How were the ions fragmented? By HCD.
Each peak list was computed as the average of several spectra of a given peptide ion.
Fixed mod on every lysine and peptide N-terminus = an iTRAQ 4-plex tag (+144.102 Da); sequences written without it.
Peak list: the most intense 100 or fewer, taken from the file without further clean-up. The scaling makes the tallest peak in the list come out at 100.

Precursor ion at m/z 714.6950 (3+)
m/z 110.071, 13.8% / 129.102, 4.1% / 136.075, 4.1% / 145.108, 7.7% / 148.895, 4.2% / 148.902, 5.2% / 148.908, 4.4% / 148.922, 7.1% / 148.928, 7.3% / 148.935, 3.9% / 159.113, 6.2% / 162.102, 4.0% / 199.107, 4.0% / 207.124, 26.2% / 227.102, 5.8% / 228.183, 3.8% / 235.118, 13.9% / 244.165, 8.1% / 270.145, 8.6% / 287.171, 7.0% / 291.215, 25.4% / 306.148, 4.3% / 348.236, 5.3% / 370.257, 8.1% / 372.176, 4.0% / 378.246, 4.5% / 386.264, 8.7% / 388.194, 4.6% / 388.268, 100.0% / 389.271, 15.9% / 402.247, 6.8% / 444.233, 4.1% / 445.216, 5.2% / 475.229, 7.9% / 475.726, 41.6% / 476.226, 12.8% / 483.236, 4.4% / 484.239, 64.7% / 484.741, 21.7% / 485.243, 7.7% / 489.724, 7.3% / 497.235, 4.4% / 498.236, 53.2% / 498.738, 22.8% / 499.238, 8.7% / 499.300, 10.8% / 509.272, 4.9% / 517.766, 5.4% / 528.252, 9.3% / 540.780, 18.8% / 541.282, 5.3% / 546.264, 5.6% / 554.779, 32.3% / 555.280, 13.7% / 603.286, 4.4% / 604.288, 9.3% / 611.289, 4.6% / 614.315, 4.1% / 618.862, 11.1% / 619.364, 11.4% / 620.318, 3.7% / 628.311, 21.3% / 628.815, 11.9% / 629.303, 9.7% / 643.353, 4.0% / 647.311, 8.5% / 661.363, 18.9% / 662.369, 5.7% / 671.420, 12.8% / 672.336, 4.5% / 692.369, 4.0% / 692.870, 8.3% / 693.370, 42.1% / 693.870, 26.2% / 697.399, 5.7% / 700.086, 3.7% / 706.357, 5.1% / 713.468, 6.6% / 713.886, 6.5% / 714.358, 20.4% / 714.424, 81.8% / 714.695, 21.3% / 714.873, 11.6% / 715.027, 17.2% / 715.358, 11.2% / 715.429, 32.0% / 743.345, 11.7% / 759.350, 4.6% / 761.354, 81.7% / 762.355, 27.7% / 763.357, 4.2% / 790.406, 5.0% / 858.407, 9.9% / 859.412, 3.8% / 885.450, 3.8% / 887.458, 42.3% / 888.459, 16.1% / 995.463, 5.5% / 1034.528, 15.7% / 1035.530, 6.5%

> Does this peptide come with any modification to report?
None.

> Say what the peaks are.
388.268: y2; 761.354: b7; 498.236: b9^2; 887.458: y7; 554.779: b10^2; 762.355: b7 13C; 207.124: internal PH-28; 291.215: y1; 498.738: b9^2 13C; 714.695: prec^3; 628.311: b11^2; 661.363: y5; 715.027: prec^3 13C; 888.459: y7 13C; 389.271: y2 13C; 1034.528: y8; 235.118: internal PH; 110.071: H immonium; 555.280: b10^2 13C; 628.815: b11^2 13C; 743.345: b7-18; 715.358: prec^3 13C2; 499.300: y3-18; 858.407: b8; 629.303: b6-18; 528.252: b5-18; 499.238: b9^2 13C2; 647.311: b6; 370.257: y2-18; 145.108: tag ion; 489.724: b9-17^2; 1035.530: y8 13C; 227.102: internal PE; 662.369: y5 13C; 546.264: b5; 995.463: b9; 517.766: y8^2; 445.216: b4; 790.406: y6; 388.194: b3; 763.357: b7 13C2; 444.233: y7^2; 643.353: y5-18; 199.107: internal PE-28; 859.412: b8 13C

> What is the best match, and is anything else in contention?
GEGGTTNPHIFPEGSEPK
ID confidence: 0.99

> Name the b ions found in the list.
b3, b4, b5, b6, b7, b8, b9, b10 and b11.

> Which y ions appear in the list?
y1, y2, y5, y6, y7 and y8.

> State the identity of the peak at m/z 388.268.
The identity of the m/z 388.268 peak is y2: the last 2 residues (PK), charge 1+.